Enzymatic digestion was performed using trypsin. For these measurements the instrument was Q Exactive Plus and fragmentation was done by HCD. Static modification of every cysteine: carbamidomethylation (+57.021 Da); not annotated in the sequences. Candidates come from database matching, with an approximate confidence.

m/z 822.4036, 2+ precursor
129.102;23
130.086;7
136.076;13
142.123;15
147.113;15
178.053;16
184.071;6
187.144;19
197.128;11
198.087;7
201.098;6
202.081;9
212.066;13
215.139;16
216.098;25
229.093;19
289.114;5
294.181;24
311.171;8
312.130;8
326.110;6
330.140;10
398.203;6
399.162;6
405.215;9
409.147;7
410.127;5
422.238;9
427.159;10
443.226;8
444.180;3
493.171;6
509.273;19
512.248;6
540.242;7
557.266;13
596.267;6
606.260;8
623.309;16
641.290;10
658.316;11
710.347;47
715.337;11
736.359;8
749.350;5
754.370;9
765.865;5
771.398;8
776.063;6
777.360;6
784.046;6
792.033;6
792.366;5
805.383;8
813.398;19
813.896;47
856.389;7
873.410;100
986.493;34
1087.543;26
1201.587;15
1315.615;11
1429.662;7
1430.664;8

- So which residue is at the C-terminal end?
  Lysine, K.

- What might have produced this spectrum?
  {"ITNNNTIYSNSQFK": "99%"}

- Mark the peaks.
  y7 873.41
y6 710.35
prec-NH3(2+) 813.90
y8 986.49
y9 1087.54
TN internal 216.10
y2 294.18
y1-H2O 129.10
prec-H2O(2+) 813.40
NN internal 229.09
a2 187.14
y4 509.27
y5 623.31
b2 215.14
y1 147.11
y10 1201.59
b5 557.27
Imm-Y 136.08
b2-H2O 197.13
y12(2+) 715.34
b6 658.32
y11 1315.62
b6-NH3 641.29
TNN internal 330.14
y3-NH3 405.22
b7-NH3 754.37
y3 422.24
SN internal 202.08
b4 443.23
b3-H2O 311.17
b7 771.40
TNN-H2O internal 312.13
y12 M+1 1430.66
y12 1429.66
y1-NH3 130.09
b5-NH3 540.24
y7-NH3 856.39
TN-H2O internal 198.09
SN-H2O internal 184.07
NN-CO internal 201.10
y13(2+) 765.87
SNS internal 289.11

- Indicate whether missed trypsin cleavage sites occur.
  None.

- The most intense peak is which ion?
  m/z 873.410 is due to y7, that is, the last 7 residues (YSNSQFK), charge 1+.

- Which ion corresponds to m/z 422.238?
  The peak at m/z 422.238 is y3: the last 3 residues (QFK), charge 1+.

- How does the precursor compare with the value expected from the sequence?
  The theoretical value, m/z 822.4048, yields a relative error of -1.5 ppm.